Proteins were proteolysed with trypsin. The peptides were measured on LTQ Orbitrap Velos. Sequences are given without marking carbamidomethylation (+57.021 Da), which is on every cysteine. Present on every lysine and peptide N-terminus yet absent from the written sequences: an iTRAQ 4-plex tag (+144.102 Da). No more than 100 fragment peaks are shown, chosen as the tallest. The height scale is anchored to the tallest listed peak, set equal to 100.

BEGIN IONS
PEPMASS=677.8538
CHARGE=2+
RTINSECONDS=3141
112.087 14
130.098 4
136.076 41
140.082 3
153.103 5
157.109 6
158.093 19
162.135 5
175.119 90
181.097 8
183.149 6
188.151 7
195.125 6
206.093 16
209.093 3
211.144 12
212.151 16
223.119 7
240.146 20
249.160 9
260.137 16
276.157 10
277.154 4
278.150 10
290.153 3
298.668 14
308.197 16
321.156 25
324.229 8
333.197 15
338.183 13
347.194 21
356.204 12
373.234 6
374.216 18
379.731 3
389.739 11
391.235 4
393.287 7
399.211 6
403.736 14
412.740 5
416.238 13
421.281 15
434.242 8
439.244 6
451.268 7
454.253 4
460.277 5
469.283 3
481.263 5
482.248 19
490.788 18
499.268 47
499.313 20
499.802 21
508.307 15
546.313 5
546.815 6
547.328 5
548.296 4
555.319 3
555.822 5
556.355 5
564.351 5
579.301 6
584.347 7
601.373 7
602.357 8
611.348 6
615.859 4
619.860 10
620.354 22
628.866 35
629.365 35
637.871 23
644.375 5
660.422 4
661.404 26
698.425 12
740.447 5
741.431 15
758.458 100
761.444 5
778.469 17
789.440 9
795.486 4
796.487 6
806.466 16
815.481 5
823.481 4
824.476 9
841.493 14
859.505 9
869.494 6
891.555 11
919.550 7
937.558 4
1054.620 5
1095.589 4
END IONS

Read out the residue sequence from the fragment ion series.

Precursor: m/z 677.8538; charge: 2+; neutral mass: 1353.693 Da.

From a start of water plus a proton (19.018), the y ions read from the C-terminal end:
y1 175.119: +156.101 = R
y2 338.183: +163.064 = Y
y3 451.268: +113.085 = L/I
y4 564.351: +113.083 = L/I
y5 661.404: +97.053 = P
y6 758.458: +97.054 = P
Spacing between the final y ion and MH+: 596.24 = a gap (residues unknown)

Beginning at a proton (1.007), read the b ions from the N-terminus:
b1 260.137: +259.130 = D with the terminal +144.10
b2 416.238: +156.101 = R

Given the precursor mass, the b ion at 416.238 and the y ion at 758.458 break bonds that are 181.01 apart: T(+79.97)

The spectrum is assigned to DRT(ph)PPLLYR, calculated mass 1353.693 Da. Telling L from I takes more than these masses.

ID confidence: very strong, 99%
What each peak is: imm(R-NH3) 112.087, imm(Y) 136.076, y1-H2O 157.109, y1-NH3 158.093, y1 175.119, internal PL-CO 183.149, internal PL 211.144, internal LY-CO 249.160, b1 260.137, internal LY 277.154, b4-H3PO4 2+ 298.668, internal PPL 308.197, y2-NH3 321.156, internal PLL 324.229, y2 338.183, b5-H3PO4 2+ 347.194, y6 2+ 379.731, b2-NH3 399.211, b6-H3PO4 2+ 403.736, b2 416.238, internal PPLL 421.281, y3-NH3 434.242, y3 451.268, b7-H3PO4 2+ 460.277, y4-NH3 547.328, y4 564.351, internal PPLLY 584.347, precursor-H3PO4 2+ 628.866, precursor-H3PO4 2+ 13C 629.365, y5-NH3 644.375, y5 661.404, y6-NH3 741.431, y6 758.458, b6-H3PO4 806.466, y7-H3PO4 841.493, b7-H3PO4 919.550